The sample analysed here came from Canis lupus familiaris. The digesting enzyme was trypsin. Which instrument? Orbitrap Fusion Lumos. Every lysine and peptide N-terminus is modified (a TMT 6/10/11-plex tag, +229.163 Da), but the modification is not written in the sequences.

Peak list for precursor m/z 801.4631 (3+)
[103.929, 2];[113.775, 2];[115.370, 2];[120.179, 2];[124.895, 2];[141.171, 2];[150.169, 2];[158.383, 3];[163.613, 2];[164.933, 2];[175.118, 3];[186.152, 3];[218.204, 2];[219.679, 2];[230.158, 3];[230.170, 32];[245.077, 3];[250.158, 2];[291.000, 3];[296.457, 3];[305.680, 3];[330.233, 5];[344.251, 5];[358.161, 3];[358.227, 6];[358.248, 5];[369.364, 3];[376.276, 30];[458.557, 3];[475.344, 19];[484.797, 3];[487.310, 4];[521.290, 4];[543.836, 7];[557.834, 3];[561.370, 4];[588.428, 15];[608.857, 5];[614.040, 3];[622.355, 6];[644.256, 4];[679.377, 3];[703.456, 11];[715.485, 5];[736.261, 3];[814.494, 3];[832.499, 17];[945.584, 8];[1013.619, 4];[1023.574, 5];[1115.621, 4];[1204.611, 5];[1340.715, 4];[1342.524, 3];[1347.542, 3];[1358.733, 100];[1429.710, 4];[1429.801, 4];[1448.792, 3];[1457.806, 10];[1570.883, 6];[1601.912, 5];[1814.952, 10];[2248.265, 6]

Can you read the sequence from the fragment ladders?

Precursor m/z = 801.4631, charge = 3+, neutral mass = 2401.367 Da.

For the y series, read from the C-terminus and start from water plus a proton (19.018):
y1 376.276: +357.258 = K(+229.16)
y2 475.344: +99.068 = V
y3 588.428: +113.084 = L/I
y4 703.456: +115.028 = D
y5 832.499: +129.043 = E
y6 945.584: +113.085 = L/I
Between the last y ion and the whole peptide (MH+): 1456.79 = unidentified residues

b series, read from the N-terminus, beginning at a proton (1.007):
b1 358.227: +357.220 = Q with the terminal +229.16
b2 715.485: +357.258 = K(+229.16)
b(n) 1013.619: +298.134 = unidentified residues
b(n) 1358.733: +345.114 = unidentified residues
b(n) 1457.806: +99.073 = V
b(n) 1570.883: +113.077 = L/I
b(n) 1814.952: +244.069 = possibly D + E, or M(+15.99) + P
Taking water and the last b ion from MH+ leaves 569.41 = unidentified residues

Putting the steps together: QK{298.134}{345.114}VLEDLVK. This is not a full sequence. Each L may be isoleucine.

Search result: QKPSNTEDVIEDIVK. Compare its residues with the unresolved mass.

PSN weighs 298.128, for the gap of 298.134.
TED weighs 345.117, for the gap of 345.114.
Whole peptide: calculated 2401.367 Da, measured 2401.367.

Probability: 99%
Interpreted peaks:
- 1358.73: b8
- 230.17: whole tag
- 376.28: y1
- 475.34: y2
- 832.50: y5
- 588.43: y3
- 703.46: y4
- 1457.81: b9
- 1814.95: b12
- 945.58: y6
- 1570.88: b10
- 358.23: b1
- 622.36: b7²⁺
- 715.49: b2
- 330.23: a1
- 358.25: b2²⁺
- 644.26: int(PSNTED)
- 1429.80: a9
- 1013.62: b5
- 1340.72: b8-H2O
- 814.49: y5-H2O
- 358.16: int(IED)
- 557.83: b6²⁺
- 245.08: int(ED)